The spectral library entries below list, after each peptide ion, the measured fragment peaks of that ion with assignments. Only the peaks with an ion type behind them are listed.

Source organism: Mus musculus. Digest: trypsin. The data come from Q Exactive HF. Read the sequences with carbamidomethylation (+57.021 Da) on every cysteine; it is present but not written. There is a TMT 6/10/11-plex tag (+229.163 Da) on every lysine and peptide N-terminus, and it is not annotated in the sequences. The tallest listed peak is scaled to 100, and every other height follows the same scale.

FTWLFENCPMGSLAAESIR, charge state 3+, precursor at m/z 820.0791
102.056 16 E immonium
120.081 100 F immonium
133.043 14 C(cam) immonium
159.092 7 W immonium
175.119 25 y(1)
201.124 9 internal-SL
230.171 56 cleaved tag
277.119 7 internal-FE
375.236 11 y(3)
377.240 15 b(1)
478.287 25 b(2)
575.316 10 y(5)
636.368 11 a(3)
646.354 19 y(6)
664.369 37 b(3)
749.455 10 a(4)
759.436 7 y(7)
777.451 52 b(4)
903.492 30 y(9)
924.522 17 b(5)
1034.530 11 y(10)
1053.565 10 b(6)
1131.586 35 y(11)
Chance of being right: 0.99

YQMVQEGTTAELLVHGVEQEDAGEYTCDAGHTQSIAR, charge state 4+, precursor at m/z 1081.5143
101.072 13 Q immonium
102.056 18 E immonium
110.072 100 H immonium
136.076 59 Y immonium
175.119 33 y(1)
187.072 14 internal-EG
195.088 33 internal-HG
230.171 30 cleaved tag
240.098 15 internal-QE-18
246.156 20 y(2)
258.109 27 internal-QE
294.157 22 internal-VHG
393.234 23 b(1)
423.199 14 internal-HGVE
446.273 29 y(4)
521.293 52 b(2)
574.332 31 y(5)
652.334 79 b(3)
675.380 73 y(6)
751.403 100 b(4)
812.440 30 y(7)
869.461 56 y(8)
879.461 66 b(5)
940.498 75 y(9)
1008.505 46 b(6)
1055.526 36 y(10)
1065.525 24 b(7)
1166.576 22 b(8)
1215.558 36 y(11)
1316.604 33 y(12)
1467.703 24 b(11)
1479.669 15 y(13)
1580.785 13 b(12)
Chance of being right: 0.99

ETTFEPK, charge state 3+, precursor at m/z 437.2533
102.056 24 E immonium
120.081 100 F immonium
230.171 38 cleaved tag
237.168 21 y(2)^2+
331.218 8 a(1)
359.213 22 b(1)
359.250 2 y(1)-17
376.276 63 y(1)
432.266 8 a(2)
442.250 5 b(2)-18
460.261 28 b(2)
473.329 71 y(2)
533.315 20 a(3)
543.299 26 b(3)-18
561.309 44 b(3)
584.360 5 y(3)-18
680.383 17 a(4)
690.367 3 b(4)-18
708.377 9 b(4)
Chance of being right: 0.99

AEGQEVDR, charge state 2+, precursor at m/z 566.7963
101.072 5 Q immonium
102.056 8 E immonium
112.088 13 R-17 immonium
158.093 17 y(1)-17
175.119 100 y(1)
186.088 8 internal-GQ
230.171 36 cleaved tag
273.120 14 y(2)-17
273.213 11 a(1)
290.147 5 y(2)
297.119 7 internal-EGQ-18
301.208 16 b(1)
315.130 10 internal-EGQ
389.215 13 y(3)
402.256 7 a(2)
430.251 19 b(2)
487.273 15 b(3)
587.337 11 a(4)
615.331 32 b(4)
703.339 25 y(6)
716.380 14 a(5)
744.374 37 b(5)
832.383 7 y(7)
843.447 5 b(6)
958.470 12 b(7)
Chance of being right: 0.99

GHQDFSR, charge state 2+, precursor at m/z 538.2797
101.072 13 Q immonium
110.072 69 H immonium
112.088 22 R-17 immonium
120.081 36 F immonium
158.093 36 y(1)-17
175.119 91 y(1)
230.171 79 cleaved tag
235.108 11 internal-FS
244.093 10 internal-QD
245.125 18 y(2)-17
262.151 10 y(2)
266.125 14 internal-HQ
287.192 24 b(1)
325.659 19 b(4)-17^2+
334.172 73 b(4)^2+
391.210 10 y(3)-18
396.256 28 a(2)
409.220 100 y(3)
424.251 53 b(2)
552.310 19 b(3)
652.306 12 y(5)
667.337 69 b(4)
789.362 9 y(6)
Chance of being right: 0.99

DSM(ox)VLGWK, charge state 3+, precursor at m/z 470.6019
159.092 25 W immonium
230.171 44 cleaved tag
273.169 3 y(2)-17^2+
317.202 3 a(1)
345.197 14 b(1)
376.276 74 y(1)
404.236 6 a(2)
414.220 24 b(2)-18
432.230 65 b(2)
515.268 37 b(3)-64
562.358 14 y(2)
579.266 100 b(3)
614.338 18 b(4)-64
619.378 73 y(3)
650.341 21 a(4)
678.333 16 b(4)
732.461 6 y(4)
Chance of being right: 0.99